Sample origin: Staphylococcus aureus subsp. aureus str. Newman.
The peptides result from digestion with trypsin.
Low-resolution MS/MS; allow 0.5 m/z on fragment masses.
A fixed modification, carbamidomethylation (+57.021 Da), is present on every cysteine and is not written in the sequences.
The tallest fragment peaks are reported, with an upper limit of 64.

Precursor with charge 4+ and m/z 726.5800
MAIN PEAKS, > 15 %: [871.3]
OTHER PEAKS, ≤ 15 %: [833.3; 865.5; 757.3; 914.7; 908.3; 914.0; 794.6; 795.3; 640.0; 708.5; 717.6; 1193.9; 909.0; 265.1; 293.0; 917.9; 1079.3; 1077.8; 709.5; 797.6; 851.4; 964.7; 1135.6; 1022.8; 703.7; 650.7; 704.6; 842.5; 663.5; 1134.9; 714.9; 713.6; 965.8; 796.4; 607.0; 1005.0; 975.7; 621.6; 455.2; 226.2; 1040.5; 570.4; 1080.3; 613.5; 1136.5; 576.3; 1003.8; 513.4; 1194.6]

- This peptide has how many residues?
  A total of 24 residues.

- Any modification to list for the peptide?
  Yes, it bears a heavy SILAC label on K11 and a heavy SILAC label on K24.

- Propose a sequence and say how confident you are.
  YENDIDGFGYK[Label:13C(6)15N(2)]WETHEDILDNDAK[Label:13C(6)15N(2)] [0.99]

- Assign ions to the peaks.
  265.1 a2, 293.0 b2, 640.0 y11++, 757.3 y19+++, 797.6 y13++, 833.3 y21+++, 865.5 y14++, 871.3 y22+++, 1077.8 y18++

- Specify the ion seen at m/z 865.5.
  The m/z 865.5 peak is y14++, meaning the last 14 residues (KWETHEDILDNDAK), charge 2+.

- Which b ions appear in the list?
  b2.